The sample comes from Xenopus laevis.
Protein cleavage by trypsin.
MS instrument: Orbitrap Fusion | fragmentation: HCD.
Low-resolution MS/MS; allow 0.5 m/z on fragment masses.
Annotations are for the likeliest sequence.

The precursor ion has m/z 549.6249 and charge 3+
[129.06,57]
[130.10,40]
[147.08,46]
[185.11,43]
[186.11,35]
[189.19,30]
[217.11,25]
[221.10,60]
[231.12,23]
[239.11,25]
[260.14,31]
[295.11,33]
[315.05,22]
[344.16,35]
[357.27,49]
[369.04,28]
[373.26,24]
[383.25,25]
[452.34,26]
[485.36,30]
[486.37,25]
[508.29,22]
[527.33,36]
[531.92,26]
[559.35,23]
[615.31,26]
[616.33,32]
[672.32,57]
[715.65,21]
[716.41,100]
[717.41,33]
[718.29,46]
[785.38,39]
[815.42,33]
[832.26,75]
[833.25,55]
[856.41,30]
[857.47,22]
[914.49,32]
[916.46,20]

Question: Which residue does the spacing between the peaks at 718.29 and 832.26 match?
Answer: Gap of 113.97 observed, consistent with residue mass 114.04 for asparagine (N).

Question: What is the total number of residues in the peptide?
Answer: The peptide has 14 residues.

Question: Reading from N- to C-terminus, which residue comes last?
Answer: K, lysine.

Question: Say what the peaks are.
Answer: y1 +K at 147.08; y2 +L at 260.14; y3 +I at 373.26; y4 +I at 486.37; y5 +E at 615.31; y6 +T at 716.41; y7 +V at 815.42; y12++ at 715.65; b2 +SE at 217.11; b5++ +ERS at 295.11; b6 +E at 718.29; b7 +N at 832.26; y1-H2O at 129.06; a2 at 189.19; y6 isotope at 717.41

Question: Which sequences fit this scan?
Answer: SEERSENVTEIILK (confident)